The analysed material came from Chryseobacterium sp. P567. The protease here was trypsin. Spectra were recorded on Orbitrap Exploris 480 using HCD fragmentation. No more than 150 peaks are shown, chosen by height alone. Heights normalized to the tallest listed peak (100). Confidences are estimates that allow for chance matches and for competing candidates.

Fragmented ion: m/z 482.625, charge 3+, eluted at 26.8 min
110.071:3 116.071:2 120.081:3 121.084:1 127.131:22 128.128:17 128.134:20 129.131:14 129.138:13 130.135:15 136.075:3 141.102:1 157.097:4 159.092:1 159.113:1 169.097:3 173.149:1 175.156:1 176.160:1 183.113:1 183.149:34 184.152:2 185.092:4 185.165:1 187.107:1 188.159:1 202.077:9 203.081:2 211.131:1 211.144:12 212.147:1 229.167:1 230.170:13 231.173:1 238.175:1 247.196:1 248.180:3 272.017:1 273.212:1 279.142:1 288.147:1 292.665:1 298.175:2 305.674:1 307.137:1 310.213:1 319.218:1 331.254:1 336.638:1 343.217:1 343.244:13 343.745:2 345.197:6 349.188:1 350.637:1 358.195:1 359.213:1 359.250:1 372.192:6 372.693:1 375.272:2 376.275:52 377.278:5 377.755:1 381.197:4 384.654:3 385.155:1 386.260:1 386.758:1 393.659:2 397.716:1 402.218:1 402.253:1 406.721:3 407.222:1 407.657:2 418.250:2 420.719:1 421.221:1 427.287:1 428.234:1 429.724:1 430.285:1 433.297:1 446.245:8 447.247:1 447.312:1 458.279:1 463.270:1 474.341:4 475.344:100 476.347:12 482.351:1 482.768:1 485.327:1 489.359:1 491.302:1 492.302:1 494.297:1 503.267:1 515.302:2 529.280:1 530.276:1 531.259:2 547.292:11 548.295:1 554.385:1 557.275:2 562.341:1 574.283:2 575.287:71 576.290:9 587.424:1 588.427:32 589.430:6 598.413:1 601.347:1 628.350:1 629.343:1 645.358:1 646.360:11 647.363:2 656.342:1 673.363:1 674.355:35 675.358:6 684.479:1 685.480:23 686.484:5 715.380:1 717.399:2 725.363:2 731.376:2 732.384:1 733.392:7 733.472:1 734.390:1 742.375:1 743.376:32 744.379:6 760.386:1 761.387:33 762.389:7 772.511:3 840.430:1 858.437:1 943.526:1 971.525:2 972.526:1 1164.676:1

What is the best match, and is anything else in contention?
[+229.1629]-DTEVSPIVK[+229.1629] (0.99)

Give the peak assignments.
127.131 tag reporter, 128.128 tag reporter, 128.134 tag reporter, 129.131 tag reporter, 129.138 tag reporter, 130.135 tag reporter, 157.097 internal SP-CO, 159.113 internal VS-CO, 169.097 internal VS-H2O, 183.149 internal PI-CO, 184.152 internal PI-CO 13C, 185.092 internal SP, 187.107 internal VS, 211.144 internal PI, 212.147 internal PI 13C, 230.170 whole tag, 231.173 whole tag 13C, 238.175 y2(2+), 298.175 internal SPI, 310.213 internal PIV, 343.244 y4(2+), 343.745 y4(2+) 13C, 345.197 b1, 359.250 y1-NH3, 376.275 y1, 377.278 y1 13C, 377.755 y5-H2O(2+), 418.250 a2, 427.287 y6-H2O(2+), 428.234 b2-H2O, 446.245 b2, 447.247 b2 13C, 475.344 y2, 476.347 y2 13C, 492.302 y7-NH3(2+), 547.292 a3, 548.295 a3 13C, 557.275 b3-H2O, 575.287 b3, 576.290 b3 13C, 588.427 y3, 589.430 y3 13C, 646.360 a4, 647.363 a4 13C, 656.342 b4-H2O, 674.355 b4, 675.358 b4 13C, 685.480 y4, 686.484 y4 13C, 733.392 a5, 734.390 a5 13C, 743.376 b5-H2O, 744.379 b5-H2O 13C, 761.387 b5, 762.389 b5 13C, 772.511 y5, 840.430 b6-H2O, 858.437 b6, 943.526 a7, 971.525 b7, 972.526 b7 13C